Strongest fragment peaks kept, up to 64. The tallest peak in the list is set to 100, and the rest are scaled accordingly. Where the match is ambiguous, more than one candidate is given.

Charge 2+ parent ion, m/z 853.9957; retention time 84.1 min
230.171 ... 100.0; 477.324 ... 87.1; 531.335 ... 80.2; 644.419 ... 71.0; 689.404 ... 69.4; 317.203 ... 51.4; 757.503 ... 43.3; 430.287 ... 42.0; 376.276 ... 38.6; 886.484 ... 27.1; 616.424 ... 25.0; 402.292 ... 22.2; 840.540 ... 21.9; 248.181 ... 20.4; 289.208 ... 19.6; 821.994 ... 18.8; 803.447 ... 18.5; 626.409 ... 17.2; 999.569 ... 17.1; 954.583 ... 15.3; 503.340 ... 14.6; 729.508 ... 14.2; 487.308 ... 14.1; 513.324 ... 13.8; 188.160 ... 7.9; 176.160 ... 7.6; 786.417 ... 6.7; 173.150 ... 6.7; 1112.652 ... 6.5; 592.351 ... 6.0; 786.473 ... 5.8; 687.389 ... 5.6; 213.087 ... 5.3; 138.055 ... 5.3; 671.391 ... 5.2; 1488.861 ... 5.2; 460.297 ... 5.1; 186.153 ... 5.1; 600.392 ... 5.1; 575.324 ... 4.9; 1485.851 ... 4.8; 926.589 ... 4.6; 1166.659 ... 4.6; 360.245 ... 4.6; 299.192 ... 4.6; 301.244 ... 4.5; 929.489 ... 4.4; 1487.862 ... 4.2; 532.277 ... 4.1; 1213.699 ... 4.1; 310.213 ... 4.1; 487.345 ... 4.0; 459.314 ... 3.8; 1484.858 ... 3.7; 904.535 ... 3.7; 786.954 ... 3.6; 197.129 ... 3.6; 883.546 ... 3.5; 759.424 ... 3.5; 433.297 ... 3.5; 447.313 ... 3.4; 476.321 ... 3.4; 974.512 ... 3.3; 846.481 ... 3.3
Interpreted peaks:
376.28  y1
477.32  y2
592.35  y3
689.40  y4
803.45  y5
317.20  b1
430.29  b2
531.34  b3
644.42  b4
757.50  b5
904.54  b6
459.31  y2-H2O
460.30  y2-NH3
575.32  y3-NH3
671.39  y4-H2O
786.42  y5-NH3
886.48  y6-CH4SO
999.57  y7-CH4SO
1112.65  y8-CH4SO
1213.70  y9-CH4SO
687.39  y10-NH3++
513.32  b3-H2O
626.41  b4-H2O
840.54  b6-CH4SO
954.58  b7-CH4SO
1166.66  b9-CH4SO
289.21  a1
402.29  a2
503.34  a3
616.42  a4
729.51  a5
821.99  parent-CH4SO++
213.09  int(PD)
230.17  whole tag
Peptide: (tmt)-SLTLLM(ox)NPDTK(tmt) 0.99
Formula: C69[13C]8H133N15[15N]2O23S; Theoretical neutral mass: 1705.9690 Da; Error: +4.6 ppm; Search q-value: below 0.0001; Source protein: Ceruloplasmin (Cp, Q61147); Location: 677-687; Protein's organism: Mus musculus; Order not shown by the fragments: none

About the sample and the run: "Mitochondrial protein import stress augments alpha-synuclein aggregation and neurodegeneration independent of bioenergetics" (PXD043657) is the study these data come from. Species sampled: Mus musculus. The sample: material: spinal cord, Triton X-100 insoluble fraction; extract: 0.5% Triton X-100 insoluble fraction. The proteins had been digested by trypsin. Recorded on Orbitrap Fusion Lumos.